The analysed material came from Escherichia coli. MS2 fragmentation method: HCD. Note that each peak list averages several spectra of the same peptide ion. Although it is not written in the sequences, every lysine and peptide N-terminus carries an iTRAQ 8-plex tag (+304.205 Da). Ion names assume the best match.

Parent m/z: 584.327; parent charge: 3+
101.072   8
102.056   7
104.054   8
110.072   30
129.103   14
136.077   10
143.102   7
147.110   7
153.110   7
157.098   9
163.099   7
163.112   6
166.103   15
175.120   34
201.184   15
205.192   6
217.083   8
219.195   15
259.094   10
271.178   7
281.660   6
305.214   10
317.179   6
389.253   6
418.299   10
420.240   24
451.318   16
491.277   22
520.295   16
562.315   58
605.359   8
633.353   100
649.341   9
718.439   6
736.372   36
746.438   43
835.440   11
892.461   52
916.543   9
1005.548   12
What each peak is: [(175.120, "y1 +R"), (389.253, "y3 +TI"), (520.295, "y4 +M"), (649.341, "y5 +E"), (736.372, "y6 +S"), (835.440, "y7 +V"), (892.461, "y8 +G"), (1005.548, "y9 +L"), (420.240, "b1 +D"), (491.277, "b2 +A"), (562.315, "b3 +A"), (633.353, "b4 +A"), (746.438, "b5 +L"), (916.543, "b7 +LG"), (271.178, "y2-NH3"), (605.359, "a4"), (718.439, "a5"), (129.103, "internal GV-CO"), (157.098, "internal GV"), (217.083, "internal SE"), (102.056, "E immonium"), (104.054, "M immonium"), (305.214, "tag ion")]
Sequence: DAAALLGVSEMTIR, almost certain
Molecular formula: C68[13C]7H131N20[15N]O24S; Theoretical neutral mass: 1749.9602 Da; Intensity explained: 74%; Bond coverage: 12 of 13; Protein: Deoxyribose operon repressor (deoR, P0ACK5); Order not fixed by the main ion series: T12-I13